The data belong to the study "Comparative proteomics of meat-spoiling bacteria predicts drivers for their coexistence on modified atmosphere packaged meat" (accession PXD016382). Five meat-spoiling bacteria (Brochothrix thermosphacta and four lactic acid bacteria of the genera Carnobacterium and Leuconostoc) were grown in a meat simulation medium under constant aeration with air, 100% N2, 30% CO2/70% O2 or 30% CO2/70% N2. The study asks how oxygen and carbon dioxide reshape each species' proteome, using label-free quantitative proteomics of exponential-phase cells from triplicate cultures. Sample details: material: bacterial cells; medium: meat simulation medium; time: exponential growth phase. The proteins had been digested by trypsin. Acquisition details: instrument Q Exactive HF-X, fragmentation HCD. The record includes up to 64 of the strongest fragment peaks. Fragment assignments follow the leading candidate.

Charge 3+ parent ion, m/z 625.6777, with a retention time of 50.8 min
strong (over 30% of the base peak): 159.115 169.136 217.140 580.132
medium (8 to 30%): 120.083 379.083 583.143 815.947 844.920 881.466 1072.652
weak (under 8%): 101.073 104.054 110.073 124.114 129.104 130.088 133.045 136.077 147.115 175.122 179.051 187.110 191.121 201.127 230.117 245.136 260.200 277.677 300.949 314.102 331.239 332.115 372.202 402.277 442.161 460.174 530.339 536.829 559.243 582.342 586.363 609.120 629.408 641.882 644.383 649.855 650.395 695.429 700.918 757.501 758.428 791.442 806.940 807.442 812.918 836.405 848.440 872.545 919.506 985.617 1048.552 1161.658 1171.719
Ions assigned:
y(1) +K 147.115
y(2) +L 260.200
y(3) +A 331.239
y(4) +A 402.277
y(5) +Q 530.339
y(6) +V 629.408
y(7) +K 757.501
y(9) +ID 985.617
y(10) +S 1072.652
y(10)++ 536.829
y(11) +V 1171.719
y(11)++ 586.363
y(12)++ +Q 650.395
y(13)++ +T 700.918
y(14)++ +D 758.428
y(15)++ +D 815.947
y(16)++ +M 881.466
b(2) +LM 245.136
y(1)-H2O 129.104
y(1)-NH3 130.088
y(12)-NH3++ 641.882
y(15)-H2O++ 806.940
y(15)-NH3++ 807.442
a(2) 217.140
DDT-H2O internal 314.102
DDT internal 332.115
DDTQ internal 460.174
imm(Q) 101.073
imm(M) 104.054
Plausible peptides:
  LMDDTQVSIDKVQAALK (confidence 0.99)
Modifications: none
Calculated monoisotopic mass: 1873.9819 Da
Intensity explained: 36%
Cleavages seen: 15 of 16
Source protein: Septation ring formation regulator EzrA (ezrA, A0AAW9JUH8)
Organism: Carnobacterium maltaromaticum
Measured neutral mass: 1874.011 Da
Residues the ladder does not order: I9-D10